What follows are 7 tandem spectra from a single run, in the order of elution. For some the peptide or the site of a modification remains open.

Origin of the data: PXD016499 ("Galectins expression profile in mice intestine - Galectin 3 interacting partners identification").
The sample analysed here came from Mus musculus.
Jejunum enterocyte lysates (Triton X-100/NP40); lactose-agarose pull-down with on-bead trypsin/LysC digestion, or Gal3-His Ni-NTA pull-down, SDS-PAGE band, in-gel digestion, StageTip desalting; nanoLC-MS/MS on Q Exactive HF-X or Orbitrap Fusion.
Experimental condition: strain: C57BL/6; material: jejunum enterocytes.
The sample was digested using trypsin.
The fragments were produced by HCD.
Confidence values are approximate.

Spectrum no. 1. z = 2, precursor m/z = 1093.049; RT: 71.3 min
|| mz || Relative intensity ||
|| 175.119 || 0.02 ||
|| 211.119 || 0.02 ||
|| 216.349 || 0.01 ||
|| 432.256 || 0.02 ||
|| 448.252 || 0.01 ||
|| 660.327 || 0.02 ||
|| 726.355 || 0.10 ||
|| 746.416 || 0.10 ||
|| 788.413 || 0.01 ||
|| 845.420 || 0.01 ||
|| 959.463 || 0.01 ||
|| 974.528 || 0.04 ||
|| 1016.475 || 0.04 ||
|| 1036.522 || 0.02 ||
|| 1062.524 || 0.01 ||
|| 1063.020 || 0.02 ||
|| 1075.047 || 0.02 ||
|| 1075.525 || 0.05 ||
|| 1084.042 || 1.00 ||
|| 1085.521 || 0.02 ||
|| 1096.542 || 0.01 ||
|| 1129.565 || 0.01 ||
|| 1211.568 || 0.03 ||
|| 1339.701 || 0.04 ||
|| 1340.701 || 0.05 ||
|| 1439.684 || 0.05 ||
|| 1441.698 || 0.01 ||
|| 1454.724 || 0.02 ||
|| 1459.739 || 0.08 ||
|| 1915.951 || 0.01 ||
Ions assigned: 175.119: y1 +R, 448.252: y4 +TTA, 845.420: y9, 959.463: y10 +N, 1016.475: y11 +G, 1129.565: y12 +I, 1339.701: y14 +PI, 660.327: b6, 1340.701: b13, 1454.724: b15 +GG, 1084.042: precursor-18^2+
Hits: {"GQILTM[+15.9949]AN[+0.9840]PIIGNGGAPDTTAR": "likely, 80%"}
Neutral mass: 2184.083 Da

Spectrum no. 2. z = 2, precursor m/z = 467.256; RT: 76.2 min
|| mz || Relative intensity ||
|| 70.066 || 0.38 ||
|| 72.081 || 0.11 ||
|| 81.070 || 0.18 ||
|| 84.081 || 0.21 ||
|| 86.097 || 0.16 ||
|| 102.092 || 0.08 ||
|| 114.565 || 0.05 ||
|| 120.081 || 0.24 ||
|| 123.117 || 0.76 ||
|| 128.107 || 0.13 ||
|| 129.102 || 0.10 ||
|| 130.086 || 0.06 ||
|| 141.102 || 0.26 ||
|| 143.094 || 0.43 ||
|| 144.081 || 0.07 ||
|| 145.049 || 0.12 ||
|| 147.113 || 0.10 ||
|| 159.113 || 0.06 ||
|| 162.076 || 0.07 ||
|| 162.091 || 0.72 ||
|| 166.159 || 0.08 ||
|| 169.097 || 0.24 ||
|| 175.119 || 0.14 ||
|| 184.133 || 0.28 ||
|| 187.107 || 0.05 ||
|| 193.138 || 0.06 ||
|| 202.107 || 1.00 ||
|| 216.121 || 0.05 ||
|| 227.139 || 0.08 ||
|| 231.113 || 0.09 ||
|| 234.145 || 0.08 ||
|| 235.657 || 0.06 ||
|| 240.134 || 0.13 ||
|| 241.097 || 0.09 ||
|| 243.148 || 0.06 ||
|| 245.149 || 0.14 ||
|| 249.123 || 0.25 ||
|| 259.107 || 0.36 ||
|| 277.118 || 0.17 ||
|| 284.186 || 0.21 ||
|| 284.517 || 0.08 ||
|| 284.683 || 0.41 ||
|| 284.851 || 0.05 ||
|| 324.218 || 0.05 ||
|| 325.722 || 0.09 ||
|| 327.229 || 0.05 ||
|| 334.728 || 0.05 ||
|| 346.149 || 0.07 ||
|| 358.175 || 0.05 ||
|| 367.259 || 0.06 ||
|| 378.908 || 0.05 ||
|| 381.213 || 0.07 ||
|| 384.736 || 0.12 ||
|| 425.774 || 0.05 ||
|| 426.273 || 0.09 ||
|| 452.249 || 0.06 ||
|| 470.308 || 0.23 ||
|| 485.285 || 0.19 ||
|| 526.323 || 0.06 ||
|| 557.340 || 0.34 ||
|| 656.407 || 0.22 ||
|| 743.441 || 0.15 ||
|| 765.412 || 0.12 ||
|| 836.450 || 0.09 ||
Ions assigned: 147.113: y1 +K, 234.145: y2 +S, 381.213: y3 +F, 452.249: y4 +A, 765.412: y7 +ALE, 836.450: y8 +A, 169.097: b2 +PA, 240.134: b3 +A, 129.102: y1-18, 130.086: y1-17, 141.102: a2, 70.066: immonium P, 84.081: immonium K-17, 86.097: immonium L/I, 120.081: immonium F
Hits: {"PAALEAFSK": "very likely, 95%"}
Cleavages seen: 7 of 8
From protein: Haloacid dehalogenase-like hydrolase domain-containing 5 (Hdhd5, Q91WM2)
Position in protein: 65-73
Protein's organism: Mus musculus
Neutral mass: 932.497 Da
Stretches of unproven order: L4-E5

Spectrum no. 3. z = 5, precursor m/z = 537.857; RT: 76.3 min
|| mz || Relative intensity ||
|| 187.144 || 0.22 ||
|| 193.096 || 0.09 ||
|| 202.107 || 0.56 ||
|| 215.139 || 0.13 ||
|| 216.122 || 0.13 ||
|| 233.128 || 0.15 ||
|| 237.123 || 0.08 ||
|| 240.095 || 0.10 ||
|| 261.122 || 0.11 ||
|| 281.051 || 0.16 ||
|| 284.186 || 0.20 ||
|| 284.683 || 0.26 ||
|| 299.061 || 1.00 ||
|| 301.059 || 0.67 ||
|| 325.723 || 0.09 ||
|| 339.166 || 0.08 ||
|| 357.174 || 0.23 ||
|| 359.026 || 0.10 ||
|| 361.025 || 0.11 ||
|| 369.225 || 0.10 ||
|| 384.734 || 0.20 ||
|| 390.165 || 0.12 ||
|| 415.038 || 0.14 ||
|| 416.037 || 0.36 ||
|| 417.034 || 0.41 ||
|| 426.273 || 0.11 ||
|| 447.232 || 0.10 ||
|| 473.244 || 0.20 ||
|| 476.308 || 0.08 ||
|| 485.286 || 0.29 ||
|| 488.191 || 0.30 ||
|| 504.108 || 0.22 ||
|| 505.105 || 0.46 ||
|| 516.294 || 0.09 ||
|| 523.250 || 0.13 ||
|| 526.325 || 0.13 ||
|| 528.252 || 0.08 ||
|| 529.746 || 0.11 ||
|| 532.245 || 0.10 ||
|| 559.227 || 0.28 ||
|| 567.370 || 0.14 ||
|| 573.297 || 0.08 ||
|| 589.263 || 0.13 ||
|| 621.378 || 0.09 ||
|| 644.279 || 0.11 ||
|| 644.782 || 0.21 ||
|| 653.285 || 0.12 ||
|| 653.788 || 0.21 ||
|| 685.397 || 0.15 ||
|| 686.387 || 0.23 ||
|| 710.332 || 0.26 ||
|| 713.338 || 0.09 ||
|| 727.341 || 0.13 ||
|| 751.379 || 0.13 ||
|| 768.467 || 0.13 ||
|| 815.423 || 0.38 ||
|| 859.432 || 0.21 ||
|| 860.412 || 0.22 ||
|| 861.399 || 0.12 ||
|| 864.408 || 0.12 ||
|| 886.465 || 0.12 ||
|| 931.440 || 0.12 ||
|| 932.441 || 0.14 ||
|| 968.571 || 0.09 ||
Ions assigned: no assignments
Hits: unassigned
Neutral mass: 2684.249 Da

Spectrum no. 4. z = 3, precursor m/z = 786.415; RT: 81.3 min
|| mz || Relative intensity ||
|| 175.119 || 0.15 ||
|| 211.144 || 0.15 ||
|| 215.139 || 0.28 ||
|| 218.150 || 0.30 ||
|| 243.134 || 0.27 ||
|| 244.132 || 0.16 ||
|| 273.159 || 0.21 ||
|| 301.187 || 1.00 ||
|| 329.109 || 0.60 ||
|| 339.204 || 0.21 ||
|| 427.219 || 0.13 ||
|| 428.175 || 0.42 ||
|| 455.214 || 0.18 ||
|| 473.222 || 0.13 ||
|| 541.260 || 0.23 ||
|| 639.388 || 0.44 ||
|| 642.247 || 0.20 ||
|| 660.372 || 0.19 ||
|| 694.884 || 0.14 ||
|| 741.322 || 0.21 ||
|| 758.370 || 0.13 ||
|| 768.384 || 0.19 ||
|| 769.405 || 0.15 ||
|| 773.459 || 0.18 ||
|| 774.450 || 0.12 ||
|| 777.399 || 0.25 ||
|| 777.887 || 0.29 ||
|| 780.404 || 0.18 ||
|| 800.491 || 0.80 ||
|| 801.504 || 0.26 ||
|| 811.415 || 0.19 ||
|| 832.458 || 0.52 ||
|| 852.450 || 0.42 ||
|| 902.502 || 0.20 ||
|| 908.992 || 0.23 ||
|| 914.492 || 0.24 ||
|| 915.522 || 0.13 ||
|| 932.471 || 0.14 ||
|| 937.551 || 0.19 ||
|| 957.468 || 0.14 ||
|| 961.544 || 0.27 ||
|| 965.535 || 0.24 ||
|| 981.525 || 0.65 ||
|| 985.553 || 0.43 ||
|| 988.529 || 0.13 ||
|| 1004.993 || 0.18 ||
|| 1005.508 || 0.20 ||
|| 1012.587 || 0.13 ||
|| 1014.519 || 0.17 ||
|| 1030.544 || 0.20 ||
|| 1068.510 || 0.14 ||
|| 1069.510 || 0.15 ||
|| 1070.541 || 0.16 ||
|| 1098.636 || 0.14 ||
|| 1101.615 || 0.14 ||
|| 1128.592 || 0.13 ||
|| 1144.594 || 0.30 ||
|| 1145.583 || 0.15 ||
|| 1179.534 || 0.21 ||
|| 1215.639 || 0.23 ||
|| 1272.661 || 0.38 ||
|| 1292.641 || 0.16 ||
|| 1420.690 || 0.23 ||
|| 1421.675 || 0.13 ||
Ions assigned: 218.150: y2 +AK, 800.491: y8, 937.551: y9 +H, 852.450: y15^2+, 908.992: y16^2+ +L, 965.535: y17^2+ +L, 329.109: b3 +[+42.0106]-DGN, 428.175: b4 +V, 541.260: b5 +L, 1179.534: b10, 1292.641: b11 +I, 1420.690: b12 +Q, 957.468: b17^2+, 1070.541: b19^2+ +LI, 1004.993: b18-18^2+, 1005.508: b18-17^2+, 780.404: precursor-18^3+
Hits: {"[+42.0106]-DGNVLLHEMQIQHPTASLIAK": "likely, 65%"}
Neutral mass: 2356.223 Da

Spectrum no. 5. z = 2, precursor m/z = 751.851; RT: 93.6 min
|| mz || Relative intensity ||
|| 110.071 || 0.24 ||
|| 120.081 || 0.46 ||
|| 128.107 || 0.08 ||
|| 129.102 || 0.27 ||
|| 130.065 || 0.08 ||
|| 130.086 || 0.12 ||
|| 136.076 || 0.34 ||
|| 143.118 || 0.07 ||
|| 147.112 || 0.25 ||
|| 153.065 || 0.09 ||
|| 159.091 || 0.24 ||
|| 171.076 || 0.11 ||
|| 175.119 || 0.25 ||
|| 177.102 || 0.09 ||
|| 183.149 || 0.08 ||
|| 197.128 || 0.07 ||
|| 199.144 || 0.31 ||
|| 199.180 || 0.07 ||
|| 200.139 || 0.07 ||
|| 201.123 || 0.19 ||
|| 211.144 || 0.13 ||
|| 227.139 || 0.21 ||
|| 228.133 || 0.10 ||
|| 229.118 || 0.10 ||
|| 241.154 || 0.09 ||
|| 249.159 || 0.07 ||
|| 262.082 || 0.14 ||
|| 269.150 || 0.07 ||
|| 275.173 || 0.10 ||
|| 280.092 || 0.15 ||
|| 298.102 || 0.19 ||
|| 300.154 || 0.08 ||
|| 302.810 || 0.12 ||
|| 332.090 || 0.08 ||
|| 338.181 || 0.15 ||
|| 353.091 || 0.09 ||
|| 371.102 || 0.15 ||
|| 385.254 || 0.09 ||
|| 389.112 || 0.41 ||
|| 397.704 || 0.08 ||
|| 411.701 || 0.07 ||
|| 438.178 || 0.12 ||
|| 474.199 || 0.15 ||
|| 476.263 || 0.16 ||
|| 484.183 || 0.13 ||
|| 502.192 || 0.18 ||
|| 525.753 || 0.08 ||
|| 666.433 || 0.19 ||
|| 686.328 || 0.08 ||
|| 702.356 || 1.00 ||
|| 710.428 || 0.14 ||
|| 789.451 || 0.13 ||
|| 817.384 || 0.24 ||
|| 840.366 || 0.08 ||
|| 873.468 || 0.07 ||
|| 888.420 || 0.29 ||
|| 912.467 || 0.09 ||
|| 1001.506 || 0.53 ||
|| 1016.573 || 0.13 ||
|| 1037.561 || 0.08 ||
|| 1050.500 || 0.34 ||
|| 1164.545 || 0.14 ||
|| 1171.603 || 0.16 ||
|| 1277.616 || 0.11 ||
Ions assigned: 175.119: y1 +R, 476.263: y4 +GPF, 702.356: y6 +PE, 817.384: y7 +D, 888.420: y8 +A, 1001.506: y9 +L, 1171.603: y11 +GI, 332.090: b2 +[+42.0106]-EC[+57.0215], 389.112: b3 +G, 502.192: b4 +I, 371.102: b3-18, 484.183: b4-18, 474.199: a4, 300.154: int(LAD), 120.081: immonium F
Hits: {"[+42.0106]-EC[+57.0215]GILADPEGPFR": "very likely, 85%"}
Cleavages seen: 8 of 12
From protein: Mucin-2 (Fcgbp, E9Q9C6)
Position in protein: 648-660
Protein's organism: Mus musculus
Neutral mass: 1501.687 Da
Stretches of unproven order: E1-C2, P8-E9, G10-F12

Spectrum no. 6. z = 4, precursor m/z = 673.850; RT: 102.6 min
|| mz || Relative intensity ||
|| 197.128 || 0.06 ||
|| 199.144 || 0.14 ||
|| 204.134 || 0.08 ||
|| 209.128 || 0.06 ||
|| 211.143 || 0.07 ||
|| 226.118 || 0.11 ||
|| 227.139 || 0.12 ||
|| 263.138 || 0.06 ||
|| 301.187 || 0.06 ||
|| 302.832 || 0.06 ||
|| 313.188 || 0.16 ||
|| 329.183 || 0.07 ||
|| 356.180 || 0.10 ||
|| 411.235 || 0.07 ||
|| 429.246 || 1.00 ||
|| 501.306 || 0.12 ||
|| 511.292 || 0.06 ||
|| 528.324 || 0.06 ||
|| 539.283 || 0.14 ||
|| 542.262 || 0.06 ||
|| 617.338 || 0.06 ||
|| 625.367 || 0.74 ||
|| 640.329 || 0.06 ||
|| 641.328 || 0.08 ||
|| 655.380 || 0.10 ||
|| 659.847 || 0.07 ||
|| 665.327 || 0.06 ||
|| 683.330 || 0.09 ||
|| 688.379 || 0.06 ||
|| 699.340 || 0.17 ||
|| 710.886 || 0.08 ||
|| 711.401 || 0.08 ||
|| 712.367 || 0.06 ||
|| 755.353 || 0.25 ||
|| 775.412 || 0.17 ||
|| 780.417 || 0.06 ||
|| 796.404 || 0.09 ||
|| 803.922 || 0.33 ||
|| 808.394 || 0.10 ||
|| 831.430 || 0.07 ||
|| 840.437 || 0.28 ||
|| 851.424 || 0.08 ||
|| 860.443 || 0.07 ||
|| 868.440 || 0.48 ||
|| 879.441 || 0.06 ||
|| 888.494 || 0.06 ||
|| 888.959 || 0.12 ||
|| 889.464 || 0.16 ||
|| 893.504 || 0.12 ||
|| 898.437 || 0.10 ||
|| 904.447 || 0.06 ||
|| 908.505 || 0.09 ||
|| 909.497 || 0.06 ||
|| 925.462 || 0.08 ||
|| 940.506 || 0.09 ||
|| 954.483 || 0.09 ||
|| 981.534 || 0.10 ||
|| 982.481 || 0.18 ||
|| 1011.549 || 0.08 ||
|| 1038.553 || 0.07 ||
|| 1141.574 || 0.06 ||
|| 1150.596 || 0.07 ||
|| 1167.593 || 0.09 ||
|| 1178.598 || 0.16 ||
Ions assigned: 204.134: y2 +GK, 429.246: y4 +PQ, 625.367: y6 +PV, 313.188: y6^2+, 908.505: y8 +PW, 710.886: y12^2+, 775.412: y13^2+ +E, 803.922: y14^2+ +G, 411.235: y4-18, 511.292: y5-17, 329.183: int(NLT)
Hits: {"[+57.0215]-IDMNLTDLLGELQRDPWPVPQGK": "long shot, 20%", "IDM[+57.0215]NLTDLLGELQRDPWPVPQGK": "long shot, 10%"}
The peaks do not settle the modification site.
Neutral mass: 2691.371 Da

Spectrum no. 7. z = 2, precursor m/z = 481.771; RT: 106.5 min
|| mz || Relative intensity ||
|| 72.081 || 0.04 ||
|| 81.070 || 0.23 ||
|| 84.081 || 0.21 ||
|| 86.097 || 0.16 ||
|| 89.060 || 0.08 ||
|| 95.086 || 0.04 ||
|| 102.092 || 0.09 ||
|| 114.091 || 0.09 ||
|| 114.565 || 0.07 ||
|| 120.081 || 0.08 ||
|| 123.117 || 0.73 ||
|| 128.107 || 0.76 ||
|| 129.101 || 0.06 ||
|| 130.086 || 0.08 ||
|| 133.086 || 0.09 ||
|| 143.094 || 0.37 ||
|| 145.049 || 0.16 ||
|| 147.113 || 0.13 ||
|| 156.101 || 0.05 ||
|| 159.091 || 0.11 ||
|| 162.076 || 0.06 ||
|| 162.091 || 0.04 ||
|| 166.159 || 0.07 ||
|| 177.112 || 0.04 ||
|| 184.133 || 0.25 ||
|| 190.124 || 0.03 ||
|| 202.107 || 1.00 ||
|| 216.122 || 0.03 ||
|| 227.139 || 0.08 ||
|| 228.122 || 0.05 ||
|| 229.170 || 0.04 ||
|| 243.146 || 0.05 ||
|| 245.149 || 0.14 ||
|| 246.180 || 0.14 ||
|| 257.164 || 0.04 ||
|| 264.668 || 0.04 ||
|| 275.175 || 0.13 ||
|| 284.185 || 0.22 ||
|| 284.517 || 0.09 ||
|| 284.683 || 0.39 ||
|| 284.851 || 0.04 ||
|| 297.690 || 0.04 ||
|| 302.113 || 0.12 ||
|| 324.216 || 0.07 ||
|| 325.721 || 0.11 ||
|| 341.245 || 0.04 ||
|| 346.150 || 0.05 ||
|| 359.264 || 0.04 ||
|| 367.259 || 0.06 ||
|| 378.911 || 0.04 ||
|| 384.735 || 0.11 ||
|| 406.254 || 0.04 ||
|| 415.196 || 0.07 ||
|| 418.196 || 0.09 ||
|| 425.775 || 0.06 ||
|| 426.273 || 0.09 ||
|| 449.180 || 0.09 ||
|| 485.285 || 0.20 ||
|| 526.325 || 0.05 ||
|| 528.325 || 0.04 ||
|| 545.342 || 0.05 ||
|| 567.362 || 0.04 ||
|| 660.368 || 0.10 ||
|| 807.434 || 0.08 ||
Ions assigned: 147.113: y1 +K, 246.180: y2 +V, 359.264: y3 +I, 545.342: y4 +W, 660.368: y5 +D, 807.434: y6 +F, 156.101: b1 +[+42.0106]-L, 418.196: b3 +FD, 129.101: y1-18, 130.086: y1-17, 128.107: a1, 275.175: a2, 415.196: int(DWI), 449.180: int(FDW), 72.081: immonium V, 84.081: immonium K-17, 86.097: immonium L/I, 120.081: immonium F, 159.091: immonium W
Hits: {"[+42.0106]-LFDWIVK": "likely, 75%"}
Neutral mass: 961.527 Da